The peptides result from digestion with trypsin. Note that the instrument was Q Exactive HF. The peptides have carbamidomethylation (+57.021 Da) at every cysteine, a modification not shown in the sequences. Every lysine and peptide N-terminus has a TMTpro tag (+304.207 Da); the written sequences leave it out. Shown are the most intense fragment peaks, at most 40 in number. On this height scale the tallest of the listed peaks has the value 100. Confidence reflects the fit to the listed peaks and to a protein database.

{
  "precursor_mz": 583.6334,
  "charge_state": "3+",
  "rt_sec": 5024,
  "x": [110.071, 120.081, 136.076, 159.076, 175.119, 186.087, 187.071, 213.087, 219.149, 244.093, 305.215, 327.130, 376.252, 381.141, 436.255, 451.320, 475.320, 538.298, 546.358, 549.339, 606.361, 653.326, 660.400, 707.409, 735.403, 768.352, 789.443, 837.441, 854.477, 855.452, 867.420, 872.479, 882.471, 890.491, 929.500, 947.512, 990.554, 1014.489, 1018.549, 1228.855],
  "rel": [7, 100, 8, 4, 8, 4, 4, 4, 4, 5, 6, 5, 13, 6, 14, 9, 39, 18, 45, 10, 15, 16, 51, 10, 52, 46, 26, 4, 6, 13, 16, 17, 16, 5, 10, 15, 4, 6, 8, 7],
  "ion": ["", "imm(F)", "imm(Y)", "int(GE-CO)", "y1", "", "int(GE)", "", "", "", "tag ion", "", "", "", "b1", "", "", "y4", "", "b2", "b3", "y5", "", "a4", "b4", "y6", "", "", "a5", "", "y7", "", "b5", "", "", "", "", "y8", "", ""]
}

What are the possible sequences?
MLGEFVDDYTVR
Match confidence: very strong

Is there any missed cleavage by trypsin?
Missed cleavages: none.

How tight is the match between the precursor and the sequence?
Calculated m/z 583.6331 implies an error of +0.5 ppm.

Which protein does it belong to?
Proteasome (Prosome, macropain) 26S subunit, non-ATPase, 14 (Psmd14, A0A0G2JZJ1), residues 57 to 68; number of other genes with the same peptide: 1.